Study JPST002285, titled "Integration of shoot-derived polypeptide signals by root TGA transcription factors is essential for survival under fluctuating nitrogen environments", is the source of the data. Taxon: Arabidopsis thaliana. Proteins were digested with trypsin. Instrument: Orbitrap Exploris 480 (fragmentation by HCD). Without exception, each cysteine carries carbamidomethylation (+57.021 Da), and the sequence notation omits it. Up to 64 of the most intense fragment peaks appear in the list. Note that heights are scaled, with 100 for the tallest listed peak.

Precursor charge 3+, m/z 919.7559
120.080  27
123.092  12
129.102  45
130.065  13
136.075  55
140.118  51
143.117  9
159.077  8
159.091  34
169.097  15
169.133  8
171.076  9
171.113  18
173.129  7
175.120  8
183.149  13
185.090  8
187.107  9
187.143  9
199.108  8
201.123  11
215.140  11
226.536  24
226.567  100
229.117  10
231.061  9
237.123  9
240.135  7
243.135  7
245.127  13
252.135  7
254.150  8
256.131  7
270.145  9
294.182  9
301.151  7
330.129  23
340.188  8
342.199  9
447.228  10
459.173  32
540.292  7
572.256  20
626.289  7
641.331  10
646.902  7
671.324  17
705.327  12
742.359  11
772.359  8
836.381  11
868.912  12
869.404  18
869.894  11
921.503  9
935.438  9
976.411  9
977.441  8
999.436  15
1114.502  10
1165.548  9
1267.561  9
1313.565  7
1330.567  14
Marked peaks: 294.182 y2 +FK | 705.327 y5 +TYM[Oxidation] | 999.436 y7 +YM | 1330.567 y10 +TTE | 231.061 b2 +DD | 330.129 b3 +V | 459.173 b4 +E | 572.256 b5 +L | 671.324 b6 +V | 742.359 b7 +A | 129.102 y1-H2O | 641.331 y5-CH4SO | 935.438 y7-CH4SO | 120.080 imm. F | 136.075 imm. Y
Possible identities:
1. DDVELVAVNDPFITTEYMTYM[Oxidation]FK [95%]
Modifications: oxidation on M21 | Elemental formula: C125H185N25O41S2 | Calculated mass: 2756.2601 Da | Precursor mass error: -5.2 ppm | Explained intensity: 33% | Cleavages seen: 10 of 22 | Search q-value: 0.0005 | Measured neutral mass: 2756.246 Da | Residues the ladder does not order: V8-I13, T14-E16, Y17-M18, T19-M21, F22-K23